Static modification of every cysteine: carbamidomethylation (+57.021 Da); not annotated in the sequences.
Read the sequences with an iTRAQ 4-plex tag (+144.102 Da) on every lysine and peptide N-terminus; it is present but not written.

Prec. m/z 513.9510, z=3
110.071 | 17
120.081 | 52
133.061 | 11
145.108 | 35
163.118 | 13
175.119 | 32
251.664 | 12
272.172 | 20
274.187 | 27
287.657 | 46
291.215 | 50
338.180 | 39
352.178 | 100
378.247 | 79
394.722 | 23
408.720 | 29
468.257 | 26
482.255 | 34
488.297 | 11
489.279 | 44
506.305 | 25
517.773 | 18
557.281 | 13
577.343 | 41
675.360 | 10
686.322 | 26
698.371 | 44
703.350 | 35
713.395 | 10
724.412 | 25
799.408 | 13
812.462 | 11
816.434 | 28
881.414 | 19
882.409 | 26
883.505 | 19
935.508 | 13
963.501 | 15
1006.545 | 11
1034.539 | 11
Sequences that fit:
* ASRDEIFAQSK	firm
Modifications: only the fixed ones | Chemical formula: C61[13C]6H110N18[15N]2O21 | Monoisotopic mass: 1538.8296 Da | Precursor mass error: +1.0 ppm | Cleavages seen: 7 of 10 | Source protein: Myosin-10 (Myh10, Q61879) | Position in protein: 1666-1676 | Organism: Mus musculus | Order not fixed by the main ion series: A1-D4
Fragment annotation:
immonium F: 120.081
intact tag: 145.108
y1-NH3: 274.187
b4 2+: 287.657
y1: 291.215
b5 2+: 352.178
y2: 378.247
b6 2+: 408.720
b7 2+: 482.255
y3-H2O: 488.297
y3-NH3: 489.279
y3: 506.305
b8 2+: 517.773
b4-NH3: 557.281
y4: 577.343
b5-NH3: 686.322
b5: 703.350
y5: 724.412
b6-NH3: 799.408
b6: 816.434
a7: 935.508
b7: 963.501
a8: 1006.545
b8: 1034.539

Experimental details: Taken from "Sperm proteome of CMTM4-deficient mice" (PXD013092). Sample from Mus musculus. Sample details: material: sperm; itraq mix: Cmtm4 knockout and wild type. Proteolytic enzyme: trypsin. Run on Q Exactive.